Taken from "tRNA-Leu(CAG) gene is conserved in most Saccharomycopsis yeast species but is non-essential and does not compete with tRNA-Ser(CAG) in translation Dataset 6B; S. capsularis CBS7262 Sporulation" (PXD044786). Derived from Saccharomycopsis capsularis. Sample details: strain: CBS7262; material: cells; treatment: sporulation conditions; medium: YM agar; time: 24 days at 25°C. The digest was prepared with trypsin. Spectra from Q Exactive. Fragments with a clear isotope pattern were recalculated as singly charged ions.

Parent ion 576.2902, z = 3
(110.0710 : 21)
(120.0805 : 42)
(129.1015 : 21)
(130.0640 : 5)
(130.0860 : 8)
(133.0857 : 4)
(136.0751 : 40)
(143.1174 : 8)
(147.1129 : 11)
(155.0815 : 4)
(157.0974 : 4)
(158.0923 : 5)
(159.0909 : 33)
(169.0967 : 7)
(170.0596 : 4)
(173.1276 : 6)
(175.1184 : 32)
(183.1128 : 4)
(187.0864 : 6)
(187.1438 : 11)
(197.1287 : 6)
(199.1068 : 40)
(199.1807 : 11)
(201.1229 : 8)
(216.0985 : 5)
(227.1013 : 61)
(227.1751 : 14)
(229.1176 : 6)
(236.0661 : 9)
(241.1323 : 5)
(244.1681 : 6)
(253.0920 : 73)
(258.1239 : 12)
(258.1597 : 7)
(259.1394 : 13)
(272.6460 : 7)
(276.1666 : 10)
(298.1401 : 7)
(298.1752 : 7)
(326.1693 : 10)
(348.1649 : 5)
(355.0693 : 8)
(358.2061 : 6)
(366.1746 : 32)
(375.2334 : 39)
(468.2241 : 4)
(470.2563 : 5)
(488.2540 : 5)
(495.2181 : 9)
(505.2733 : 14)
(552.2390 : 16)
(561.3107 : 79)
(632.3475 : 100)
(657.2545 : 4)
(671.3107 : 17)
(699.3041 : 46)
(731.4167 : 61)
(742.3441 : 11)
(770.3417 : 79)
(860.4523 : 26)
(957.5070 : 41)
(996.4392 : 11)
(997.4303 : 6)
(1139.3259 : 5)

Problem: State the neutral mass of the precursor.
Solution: 1725.849 Da [(m/z − 1.00728) × 3].

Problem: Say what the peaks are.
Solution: 175.12 y1 +R; 276.17 y2 +T; 375.23 y3 +V; 561.31 y4 +W; 632.35 y5 +A; 731.42 y6 +V; 860.45 y7 +E; 957.51 y8 +P; 253.09 b2 +DH; 366.17 b3 +I; 495.22 b4 +E; 552.24 b5 +G; 699.30 b6 +F; 770.34 b7 +A; 996.44 b9 +PE; 158.09 y1-NH3; 259.14 y2-NH3; 358.21 y3-NH3; 272.65 y4-NH3(2+); 470.26 y8-H2O(2+); 348.16 b3-H2O; 671.31 a6; 742.34 a7; 169.10 int(AP); 173.13 int(VT-CO); 183.11 int(VT-H2O); 199.11 int(PE-CO); 201.12 int(VT); 227.10 int(PE); 229.12 int(EV); 258.12 int(AW); 298.14 int(APE); 326.17 int(PEV); 110.07 H immonium; 120.08 F immonium; 159.09 W immonium

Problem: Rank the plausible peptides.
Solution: DHIEGFAPEVAWVTR (prob. 99%)

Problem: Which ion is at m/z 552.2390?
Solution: That peak, m/z 552.2390, is b5: the first 5 residues (DHIEG), charge 1+.